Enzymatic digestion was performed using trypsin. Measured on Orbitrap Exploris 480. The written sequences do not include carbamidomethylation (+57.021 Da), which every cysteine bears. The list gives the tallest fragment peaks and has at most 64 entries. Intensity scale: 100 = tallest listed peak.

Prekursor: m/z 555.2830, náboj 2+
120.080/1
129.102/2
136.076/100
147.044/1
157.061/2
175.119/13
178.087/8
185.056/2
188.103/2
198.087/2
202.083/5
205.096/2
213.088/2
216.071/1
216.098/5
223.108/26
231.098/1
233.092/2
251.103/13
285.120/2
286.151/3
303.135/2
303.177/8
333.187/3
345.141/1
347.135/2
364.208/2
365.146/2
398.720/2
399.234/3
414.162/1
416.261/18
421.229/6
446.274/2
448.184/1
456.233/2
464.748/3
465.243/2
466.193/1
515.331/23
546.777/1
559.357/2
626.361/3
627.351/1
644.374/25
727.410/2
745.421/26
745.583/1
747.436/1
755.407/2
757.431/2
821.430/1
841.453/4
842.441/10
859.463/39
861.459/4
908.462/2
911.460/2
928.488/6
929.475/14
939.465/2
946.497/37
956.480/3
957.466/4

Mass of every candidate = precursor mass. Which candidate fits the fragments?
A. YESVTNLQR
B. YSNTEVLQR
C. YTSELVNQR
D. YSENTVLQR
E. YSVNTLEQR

Option: B; peptide: YSNTEVLQR. For the b and y ions, the match counts are 4 for A, 11 for B, 3 for C, 7 for D and 5 for E.

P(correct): 99%
Fragment ions: immonium Y 136.08, y1 175.12, internal-NT-CO 188.10, internal-NT-H2O 198.09, internal-SN 202.08, internal-TE-H2O 213.09, internal-NT 216.10, a2 223.11, internal-TE 231.10, b2-H2O 233.09, b2 251.10, y2-NH3 286.15, y2 303.18, internal-NTE 345.14, b3-H2O 347.14, y6-H2O(2+) 364.21, b3 365.15, y3-NH3 399.23, y3 416.26, y7-H2O(2+) 421.23, b4-H2O 448.18, y8-H2O(2+) 464.75, y8-NH3(2+) 465.24, b4 466.19, y4 515.33, y5-H2O 626.36, y5-NH3 627.35, y5 644.37, y6-H2O 727.41, y6 745.42, y7-H2O 841.45, y7-NH3 842.44, y7 859.46, y8-H2O 928.49, y8-NH3 929.48, y8 946.50